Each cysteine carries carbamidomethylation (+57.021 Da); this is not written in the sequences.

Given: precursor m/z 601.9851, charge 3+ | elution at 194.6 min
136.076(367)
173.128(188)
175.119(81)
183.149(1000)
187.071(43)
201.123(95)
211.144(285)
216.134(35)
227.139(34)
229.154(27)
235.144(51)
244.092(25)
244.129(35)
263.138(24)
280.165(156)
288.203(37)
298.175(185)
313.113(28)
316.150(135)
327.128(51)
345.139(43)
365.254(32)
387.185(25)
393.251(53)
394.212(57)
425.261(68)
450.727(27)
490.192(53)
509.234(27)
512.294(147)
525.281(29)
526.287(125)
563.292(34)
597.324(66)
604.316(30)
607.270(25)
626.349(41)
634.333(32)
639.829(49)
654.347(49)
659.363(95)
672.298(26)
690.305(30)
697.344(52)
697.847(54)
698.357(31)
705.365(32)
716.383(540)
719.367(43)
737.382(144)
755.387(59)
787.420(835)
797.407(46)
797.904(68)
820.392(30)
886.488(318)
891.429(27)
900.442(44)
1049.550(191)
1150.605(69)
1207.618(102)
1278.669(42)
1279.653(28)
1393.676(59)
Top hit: (+26)-ALSIDAGTYVAGFSHLR [85%]
Mass error: +1.1 ppm
Matched intensity: 90%
Backbone bonds with an ion: 15 of 16
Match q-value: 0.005
Measured neutral mass: 1802.933 Da
Ion assignments: 136.076 imm. Y; 173.128 internal LS-CO; 175.119 y1; 183.149 a2; 187.071 internal DA; 201.123 internal LS; 211.144 b2; 235.144 internal YV-CO; 244.092 internal DAG; 263.138 internal YV; 280.165 b3-H2O; 288.203 y2; 298.175 b3; 316.150 internal SID; 345.139 internal DAGT; 387.185 internal SIDA; 393.251 b4-H2O; 394.212 y7++; 425.261 y3; 512.294 y4; 525.281 y9++; 526.287 b5; 597.324 b6; 604.316 y11++; 626.349 a7; 639.829 y12++; 654.347 b7; 659.363 y5; 697.344 y13++; 697.847 y13++ M+1; 716.383 y6; 737.382 b8-H2O; 755.387 b8; 787.420 y7; 797.407 y15++; 797.904 y15++ M+1; 886.488 y8; 900.442 b9-H2O; 1049.550 y9; 1150.605 y10; 1207.618 y11; 1278.669 y12; 1393.676 y13

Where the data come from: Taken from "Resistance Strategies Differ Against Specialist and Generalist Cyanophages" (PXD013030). Recorded for this sample: organism: Synechococcus; treatment: cyanophage infection. Proteins were subjected to digestion with trypsin. The spectra come from Q Exactive, and fragmentation was by HCD.